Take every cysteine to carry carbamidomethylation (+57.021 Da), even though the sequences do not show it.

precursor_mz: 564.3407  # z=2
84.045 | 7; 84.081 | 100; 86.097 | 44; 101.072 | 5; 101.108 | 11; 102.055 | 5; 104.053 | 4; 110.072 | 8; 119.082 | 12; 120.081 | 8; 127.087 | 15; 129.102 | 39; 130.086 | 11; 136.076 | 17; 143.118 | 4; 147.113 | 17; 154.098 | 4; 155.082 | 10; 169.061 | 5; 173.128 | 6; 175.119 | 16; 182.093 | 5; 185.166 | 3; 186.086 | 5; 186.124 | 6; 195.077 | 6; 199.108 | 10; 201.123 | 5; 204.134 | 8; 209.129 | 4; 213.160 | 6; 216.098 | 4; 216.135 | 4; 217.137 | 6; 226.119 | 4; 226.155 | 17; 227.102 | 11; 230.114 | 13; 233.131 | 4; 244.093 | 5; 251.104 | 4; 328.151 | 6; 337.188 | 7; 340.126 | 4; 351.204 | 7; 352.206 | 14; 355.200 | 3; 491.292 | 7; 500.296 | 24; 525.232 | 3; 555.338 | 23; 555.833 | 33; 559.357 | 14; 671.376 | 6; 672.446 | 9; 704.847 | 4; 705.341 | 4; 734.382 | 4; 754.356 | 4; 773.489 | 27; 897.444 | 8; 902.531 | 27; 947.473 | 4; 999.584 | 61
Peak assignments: 175.119: y1 +R | 559.357: y5 | 672.446: y6 +I | 773.489: y7 +T | 902.531: y8 +E | 999.584: y9 +P | 500.296: y9++ | 226.155: b2 +KP | 355.200: b3 +E | 491.292: y9-H2O++ | 209.129: b2-NH3 | 337.188: b3-H2O | 101.108: a1 | 555.338: precursor-H2O++ | 555.833: precursor-NH3++ | 185.166: internal-IV-CO | 199.108: internal-PE-CO | 213.160: internal-IV | 227.102: internal-PE | 328.151: internal-PET | 84.045: imm. E-H2O | 84.081: imm. K-NH3 | 86.097: imm. L/I | 102.055: imm. E
First choice: KPETITIVAR
Estimated probability: 0.99
Formula: C50H90N14O15
Monoisotopic mass: 1126.6710 Da
Mass error: -3.7 ppm
Measured neutral mass: 1126.667 Da

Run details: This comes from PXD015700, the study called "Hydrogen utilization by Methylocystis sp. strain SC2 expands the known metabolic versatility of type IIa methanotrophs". Source organism: Methylocystis hydrogenophila. The sample: strain: SC2; material: cells. Digestion protease: trypsin. The experiment used Q Exactive as its mass spectrometer.